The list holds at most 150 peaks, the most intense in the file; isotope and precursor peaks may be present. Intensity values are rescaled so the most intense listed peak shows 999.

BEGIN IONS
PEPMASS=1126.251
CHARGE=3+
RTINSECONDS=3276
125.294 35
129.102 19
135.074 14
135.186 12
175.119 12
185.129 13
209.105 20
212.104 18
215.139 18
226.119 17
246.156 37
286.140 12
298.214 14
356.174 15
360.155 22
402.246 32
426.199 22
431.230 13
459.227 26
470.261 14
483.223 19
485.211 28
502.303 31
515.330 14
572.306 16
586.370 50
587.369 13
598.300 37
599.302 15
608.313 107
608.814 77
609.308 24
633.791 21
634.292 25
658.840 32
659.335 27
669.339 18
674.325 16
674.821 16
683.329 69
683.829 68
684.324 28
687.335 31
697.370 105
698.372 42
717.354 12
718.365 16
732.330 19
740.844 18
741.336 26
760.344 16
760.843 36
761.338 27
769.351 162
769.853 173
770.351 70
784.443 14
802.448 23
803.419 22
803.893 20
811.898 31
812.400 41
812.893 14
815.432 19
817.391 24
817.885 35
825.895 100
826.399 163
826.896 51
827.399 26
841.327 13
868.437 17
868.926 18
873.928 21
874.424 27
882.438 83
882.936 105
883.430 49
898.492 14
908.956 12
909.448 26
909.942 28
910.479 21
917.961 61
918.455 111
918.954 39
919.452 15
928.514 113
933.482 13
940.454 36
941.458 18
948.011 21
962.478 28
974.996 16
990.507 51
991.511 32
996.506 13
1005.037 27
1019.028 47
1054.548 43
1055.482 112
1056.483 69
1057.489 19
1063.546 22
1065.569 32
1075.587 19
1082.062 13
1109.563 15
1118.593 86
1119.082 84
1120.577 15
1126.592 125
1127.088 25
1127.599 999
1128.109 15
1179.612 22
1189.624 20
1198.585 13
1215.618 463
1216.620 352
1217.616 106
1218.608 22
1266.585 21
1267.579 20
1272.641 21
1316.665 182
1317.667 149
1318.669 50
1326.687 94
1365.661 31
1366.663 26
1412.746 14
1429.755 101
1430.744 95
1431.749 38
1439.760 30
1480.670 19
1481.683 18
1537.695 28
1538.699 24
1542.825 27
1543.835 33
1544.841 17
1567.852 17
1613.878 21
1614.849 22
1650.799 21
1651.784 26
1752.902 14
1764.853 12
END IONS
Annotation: 175.119 [y1], 246.156 [y2], 402.246 [y4], 515.330 [y5], 586.370 [y6], 802.448 [y8], 933.482 [y9], 990.507 [y10], 1215.618 [y12], 608.313 [y12^2], 1316.665 [y13], 658.840 [y13^2], 1429.755 [y14], 1542.825 [y15], 1613.878 [y16], 209.105 [b2], 356.174 [b3], 485.211 [b4], 598.300 [b5], 697.370 [b6], 826.399 [b7], 940.454 [b8], 1055.482 [b9], 1266.585 [b11], 633.791 [b11^2], 1365.661 [b12], 683.329 [b12^2], 1480.670 [b13], 740.844 [b13^2], 1537.695 [b14], 769.351 [b14^2], 1650.799 [b15], 825.895 [b15^2], 882.438 [b16^2], 917.961 [b17^2], 784.443 [y8-H2O], 1198.585 [y12-NH3], 1412.746 [y14-NH3], 674.325 [b12-H2O^2], 674.821 [b12-NH3^2], 732.330 [b13-NH3^2], 760.344 [b14-H2O^2], 760.843 [b14-NH3^2], 817.391 [b15-NH3^2], 873.928 [b16-NH3^2], 908.956 [b17-H2O^2], 909.448 [b17-NH3^2], 1120.577 [precursor-NH3^3], 185.129 [internal LA], 212.104 [internal PN], 215.139 [internal LT], 226.119 [internal PQ], 286.140 [internal DGL], 298.214 [internal LLA], 426.199 [internal DPNV], 483.223 [internal PNVDG], 587.369 [y6 isotope], 599.302 [b5 isotope], 608.814 [y12^2 isotope], 634.292 [b11^2 isotope], 683.829 [b12^2 isotope], 684.324 [b12^2 2nd isotope], 698.372 [b6 isotope], 761.338 [b14-NH3^2 isotope], 769.853 [b14^2 isotope], 770.351 [b14^2 2nd isotope], 817.885 [b15-NH3^2 isotope], 827.399 [b7 isotope], 874.424 [b16-NH3^2 isotope], 882.936 [b16^2 isotope], 883.430 [b16^2 2nd isotope], 909.942 [b17-NH3^2 isotope], 918.455 [b17^2 isotope], 918.954 [b17^2 2nd isotope], 919.452 [b17^2 3rd isotope], 941.458 [b8 isotope], 991.511 [y10 isotope], 1056.483 [b9 isotope], 1057.489 [b9 2nd isotope], 1216.620 [y12 isotope], 1217.616 [y12 2nd isotope], 1267.579 [b11 isotope], 1317.667 [y13 isotope], 1318.669 [y13 2nd isotope], 1366.663 [b12 isotope], 1481.683 [b13 isotope], 1538.699 [b14 isotope], 1543.835 [y15 isotope], 1544.841 [y15 2nd isotope]
Possible identities: {"HAFELVENDPNVDGLLAILTPQGMTDALGVAR": 0.99}
Formula: C148H238N40O48S; Monoisotopic mass: 3375.7133 Da; Matched intensity: 62%; Bond coverage: 26 of 31; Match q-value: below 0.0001; Organism: Methanococcus maripaludis; Precursor neutral mass: 3375.731 Da; Order not shown by the fragments: H1-A2, P10-N11, P21-Q22, T25-D26, G29-V30

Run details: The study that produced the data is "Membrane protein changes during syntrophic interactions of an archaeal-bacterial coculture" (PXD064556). Species listed for the study: Nitratidesulfovibrio vulgaris str. Hildenborough and Methanococcus maripaludis S2. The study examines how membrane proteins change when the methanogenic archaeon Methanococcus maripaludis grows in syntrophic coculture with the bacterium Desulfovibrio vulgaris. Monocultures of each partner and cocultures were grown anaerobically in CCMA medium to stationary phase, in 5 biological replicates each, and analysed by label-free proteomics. Sample conditions: treatment: monoculture; material: whole cells; medium: CCMA medium, anaerobic, 37 °C; time: stationary phase. Proteins were subjected to digestion with trypsin. Note that the data were acquired on Orbitrap Exploris 480 with HCD fragmentation.